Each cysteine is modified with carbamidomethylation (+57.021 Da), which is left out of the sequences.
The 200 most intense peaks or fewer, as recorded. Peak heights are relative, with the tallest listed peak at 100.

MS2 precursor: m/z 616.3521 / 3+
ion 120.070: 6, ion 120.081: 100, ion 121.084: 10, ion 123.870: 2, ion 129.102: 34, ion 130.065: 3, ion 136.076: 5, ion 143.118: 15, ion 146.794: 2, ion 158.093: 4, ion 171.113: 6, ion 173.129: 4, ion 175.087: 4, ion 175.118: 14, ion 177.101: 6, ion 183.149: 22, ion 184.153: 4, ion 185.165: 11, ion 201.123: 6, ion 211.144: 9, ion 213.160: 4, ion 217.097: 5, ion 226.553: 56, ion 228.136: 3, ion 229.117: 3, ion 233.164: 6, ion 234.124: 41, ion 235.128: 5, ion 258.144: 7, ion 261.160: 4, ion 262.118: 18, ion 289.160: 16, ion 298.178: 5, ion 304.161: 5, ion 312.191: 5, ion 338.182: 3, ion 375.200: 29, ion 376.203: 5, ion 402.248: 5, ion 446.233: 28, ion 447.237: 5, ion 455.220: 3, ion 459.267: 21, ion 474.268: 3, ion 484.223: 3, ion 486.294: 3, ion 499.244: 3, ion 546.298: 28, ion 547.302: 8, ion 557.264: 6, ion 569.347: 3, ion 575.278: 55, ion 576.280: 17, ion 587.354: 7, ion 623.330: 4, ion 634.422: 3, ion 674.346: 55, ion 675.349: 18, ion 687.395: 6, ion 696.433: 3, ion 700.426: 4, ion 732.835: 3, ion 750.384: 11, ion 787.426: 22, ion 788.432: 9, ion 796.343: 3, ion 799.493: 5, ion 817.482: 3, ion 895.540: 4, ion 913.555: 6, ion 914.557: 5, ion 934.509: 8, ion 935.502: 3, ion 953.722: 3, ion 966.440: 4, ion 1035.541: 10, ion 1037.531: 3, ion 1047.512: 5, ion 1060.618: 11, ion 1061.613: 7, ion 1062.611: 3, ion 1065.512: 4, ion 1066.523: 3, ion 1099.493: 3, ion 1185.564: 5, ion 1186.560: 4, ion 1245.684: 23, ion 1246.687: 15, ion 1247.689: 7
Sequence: NFIVKPITFLVEAAER
Confidence in the match: 0.99
Competing matches: nothing close
Modified residues: none; Calculated mass: 1846.0353 Da; Protein's organism: Fervidobacterium changbaicum; Residues the ladder does not order: N1-F2, P6-I7
Assigned peaks:
mz,ion
120.081,Imm-F
121.084,Imm-F isotope
158.093,y1-NH3
175.118,y1
183.149,internal PI-CO
184.153,internal PI-CO isotope
185.165,internal IV-CO
201.123,internal VE-CO
211.144,internal PI
213.160,internal IV
229.117,internal VE
233.164,internal FI-CO
234.124,a2
235.128,a2 isotope
261.160,internal FI
262.118,b2
304.161,y2
312.191,internal PIT
375.200,b3
376.203,b3 isotope
446.233,y4
447.237,y4 isotope
474.268,b4
557.264,y5-H2O
575.278,y5
576.280,y5 isotope
587.354,b10++
674.346,y6
675.349,y6 isotope
687.395,y12++
787.426,y7
788.432,y7 isotope
895.540,b8-H2O
913.555,b8
914.557,b8 isotope
934.509,y8
1035.541,y9
1060.618,b9
1061.613,b9 isotope
1062.611,b9 2nd isotope
1245.684,y11
1246.687,y11 isotope
1247.689,y11 2nd isotope

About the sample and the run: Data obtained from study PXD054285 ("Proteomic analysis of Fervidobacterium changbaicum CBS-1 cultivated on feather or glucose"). Species: Fervidobacterium changbaicum. The sample: strain: CBS-1; genome: CP026721. The digestion used trypsin. The mass spectrometer used for acquisition was Orbitrap Exploris 480.